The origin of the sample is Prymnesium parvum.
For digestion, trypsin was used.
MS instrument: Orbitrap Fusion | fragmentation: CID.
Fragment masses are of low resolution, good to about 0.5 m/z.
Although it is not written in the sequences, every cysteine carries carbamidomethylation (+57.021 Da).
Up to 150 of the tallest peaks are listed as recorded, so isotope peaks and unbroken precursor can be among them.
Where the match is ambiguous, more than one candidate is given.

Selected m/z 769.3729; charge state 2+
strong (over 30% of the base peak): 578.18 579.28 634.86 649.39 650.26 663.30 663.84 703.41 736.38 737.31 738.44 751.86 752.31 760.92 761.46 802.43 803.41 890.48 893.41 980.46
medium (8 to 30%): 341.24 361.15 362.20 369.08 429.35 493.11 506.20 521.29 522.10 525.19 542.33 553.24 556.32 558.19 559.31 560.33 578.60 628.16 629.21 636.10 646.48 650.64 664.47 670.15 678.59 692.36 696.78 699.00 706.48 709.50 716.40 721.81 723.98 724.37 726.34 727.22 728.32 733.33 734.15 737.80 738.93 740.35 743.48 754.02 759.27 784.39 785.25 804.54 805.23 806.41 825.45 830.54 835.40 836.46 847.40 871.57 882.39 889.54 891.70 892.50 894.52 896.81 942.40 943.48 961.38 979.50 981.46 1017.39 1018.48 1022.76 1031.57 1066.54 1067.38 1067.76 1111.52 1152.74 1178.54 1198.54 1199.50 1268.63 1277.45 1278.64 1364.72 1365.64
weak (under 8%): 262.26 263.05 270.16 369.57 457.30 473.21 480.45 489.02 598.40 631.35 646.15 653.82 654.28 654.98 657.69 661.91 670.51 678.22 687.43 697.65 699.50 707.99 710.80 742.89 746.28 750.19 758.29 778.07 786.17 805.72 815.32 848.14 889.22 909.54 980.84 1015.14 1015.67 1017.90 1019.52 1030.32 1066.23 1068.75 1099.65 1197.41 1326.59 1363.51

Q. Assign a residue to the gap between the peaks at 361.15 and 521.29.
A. The spacing comes out at 160.14. That corresponds to cysteine (C) with carbamidomethylation, residue mass 160.03.

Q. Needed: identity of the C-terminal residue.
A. Arginine, written R.

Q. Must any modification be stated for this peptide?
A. No, there is none to report.

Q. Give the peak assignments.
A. 262.26 [y2]; 361.15 [y3]; 521.29 [y4]; 578.18 [y5]; 649.39 [y6]; 736.38 [y7]; 835.40 [y8]; 892.50 [y9]; 979.50 [y10]; 1066.54 [y11]; 663.30 [y13++]; 341.24 [b3]; 559.31 [b5]; 646.48 [b6]; 703.41 [b7]; 802.43 [b8]; 889.54 [b9]; 631.35 [y6-H2O]; 542.33 [b5-NH3]; 871.57 [b9-H2O]; 943.48 [b10-NH3]

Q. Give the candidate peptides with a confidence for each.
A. IVQMSSGVSAGCVSR
Reliability: confident

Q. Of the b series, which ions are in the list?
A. b3, b5, b6, b7, b8 and b9.

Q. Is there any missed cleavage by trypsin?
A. Missed sites: 0.

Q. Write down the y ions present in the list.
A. y2, y3, y4, y5, y6, y7, y8, y9, y10, y11 and y13.

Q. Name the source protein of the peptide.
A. Uncharacterized protein (AB1Y20_005519, A0AB34J7G5), residues 134 to 148.